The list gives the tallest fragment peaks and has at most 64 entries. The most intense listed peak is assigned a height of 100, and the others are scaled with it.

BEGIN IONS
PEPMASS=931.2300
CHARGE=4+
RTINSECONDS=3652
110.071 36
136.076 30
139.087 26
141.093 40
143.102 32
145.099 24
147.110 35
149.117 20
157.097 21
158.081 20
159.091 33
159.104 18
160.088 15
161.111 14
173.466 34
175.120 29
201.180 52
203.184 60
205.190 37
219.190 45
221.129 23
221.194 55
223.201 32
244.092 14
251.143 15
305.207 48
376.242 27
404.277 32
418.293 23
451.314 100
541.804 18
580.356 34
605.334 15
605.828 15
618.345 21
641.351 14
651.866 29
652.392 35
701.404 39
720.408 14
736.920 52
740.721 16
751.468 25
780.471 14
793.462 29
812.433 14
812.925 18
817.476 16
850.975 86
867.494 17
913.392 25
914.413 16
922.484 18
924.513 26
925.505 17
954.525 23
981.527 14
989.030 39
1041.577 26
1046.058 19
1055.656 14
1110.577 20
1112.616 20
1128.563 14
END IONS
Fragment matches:
451.314: y1
580.356: y2
780.471: y4
867.494: y5
954.525: y6
1041.577: y7
1112.616: y8
651.866: b5²⁺
701.404: b6²⁺
736.920: b7²⁺
793.462: b8²⁺
850.975: b9²⁺
924.513: b10²⁺
989.030: b11²⁺
1046.058: b12²⁺
1110.577: b13²⁺
136.076: immonium Y
Likeliest peptide: [iTRAQ8plex]-EK[iTRAQ8plex]LC[Carbamidomethyl]YVALDFENEM[Oxidation]ATAASSSSLEK[iTRAQ8plex] (0.99)
PTMs: an iTRAQ 8-plex tag on the N-terminus, an iTRAQ 8-plex tag on K2, carbamidomethylation on C4, oxidation on M14 and an iTRAQ 8-plex tag on K25
Calculated mass: 3720.8995 Da
Mass error: -2.3 ppm
Explained intensity: 33%

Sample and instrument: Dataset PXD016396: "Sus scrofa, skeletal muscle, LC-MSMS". The sample material stems from Sus scrofa domesticus. The sample was digested using trypsin. For these measurements the instrument was Orbitrap Fusion and fragmentation was done by HCD.